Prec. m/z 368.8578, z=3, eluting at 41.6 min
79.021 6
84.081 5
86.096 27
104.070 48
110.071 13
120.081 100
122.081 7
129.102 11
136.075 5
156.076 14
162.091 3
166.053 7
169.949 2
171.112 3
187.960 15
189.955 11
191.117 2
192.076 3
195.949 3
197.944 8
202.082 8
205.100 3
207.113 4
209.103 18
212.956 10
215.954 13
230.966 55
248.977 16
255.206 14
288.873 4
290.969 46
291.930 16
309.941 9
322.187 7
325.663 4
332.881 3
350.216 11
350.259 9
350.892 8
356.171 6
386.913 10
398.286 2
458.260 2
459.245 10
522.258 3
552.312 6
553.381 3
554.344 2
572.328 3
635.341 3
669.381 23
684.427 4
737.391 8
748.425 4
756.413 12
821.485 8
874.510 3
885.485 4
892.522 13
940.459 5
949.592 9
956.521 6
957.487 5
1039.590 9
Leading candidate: FSNSPLHRF
Confidence in the match: very high
Formula: C51H73N15O13; Monoisotopic mass: 1103.5512 Da; Precursor mass error: +0.3 ppm; Share of listed intensity explained: 29%; Cleavages seen: 6 of 8; Measured neutral mass: 1103.552 Da; Order taken from the database: S2-N3, R8-F9
Assignments: y2 at 322.187 | y3 at 459.245 | y4 at 572.328 | y5 at 669.381 | y6 at 756.413 | y8 at 957.487 | y8-NH3 at 940.459 | a2 at 207.113 | Imm-L/I at 86.096 | Imm-H at 110.071 | Imm-F at 120.081

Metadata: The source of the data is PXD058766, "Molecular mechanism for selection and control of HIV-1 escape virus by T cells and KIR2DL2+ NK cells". The study's record names Homo sapiens and Human immunodeficiency virus 1. The sample: strain: CD4.221-C*12:02; material: B lymphoblastoid cells; treatment: HIV-1 NL4-3 infection; genotype: virus wild type; time: 3 days post infection; extract: HLA class I peptides (W6/32 immunoprecipitation); fraction: odd fraction pool. Digestion enzyme: none used. Tandem mass spectra were obtained on Q Exactive HF.